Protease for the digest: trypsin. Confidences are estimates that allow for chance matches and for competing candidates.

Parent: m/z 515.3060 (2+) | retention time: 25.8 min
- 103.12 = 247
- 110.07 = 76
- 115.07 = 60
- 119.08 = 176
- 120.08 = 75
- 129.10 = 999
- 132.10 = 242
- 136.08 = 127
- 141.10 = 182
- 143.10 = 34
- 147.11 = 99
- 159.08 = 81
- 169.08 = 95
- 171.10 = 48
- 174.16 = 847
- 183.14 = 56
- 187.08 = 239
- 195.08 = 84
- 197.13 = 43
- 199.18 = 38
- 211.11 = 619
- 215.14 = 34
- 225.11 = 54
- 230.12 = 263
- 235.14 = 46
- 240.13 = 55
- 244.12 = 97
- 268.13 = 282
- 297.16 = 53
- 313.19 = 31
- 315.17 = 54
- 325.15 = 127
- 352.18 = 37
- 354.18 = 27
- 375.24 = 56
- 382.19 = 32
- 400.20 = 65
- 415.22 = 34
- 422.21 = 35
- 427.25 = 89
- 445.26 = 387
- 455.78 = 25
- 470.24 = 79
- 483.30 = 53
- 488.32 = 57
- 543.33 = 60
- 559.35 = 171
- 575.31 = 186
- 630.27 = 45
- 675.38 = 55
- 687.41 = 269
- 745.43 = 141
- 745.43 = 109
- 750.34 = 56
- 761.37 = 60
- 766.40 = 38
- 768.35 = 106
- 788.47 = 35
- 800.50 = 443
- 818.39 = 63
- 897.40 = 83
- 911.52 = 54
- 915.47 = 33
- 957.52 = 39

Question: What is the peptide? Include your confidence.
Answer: TQLQAISLR
Confidence: confident

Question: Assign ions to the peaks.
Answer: 375.24 [y3 +SLR]; 488.32 [y4 +I]; 559.35 [y5 +A]; 687.41 [y6 +Q]; 800.50 [y7 +L]; 230.12 [b2 +TQ]; 911.52 [y8-NH3]; 455.78 [y8-H2O++]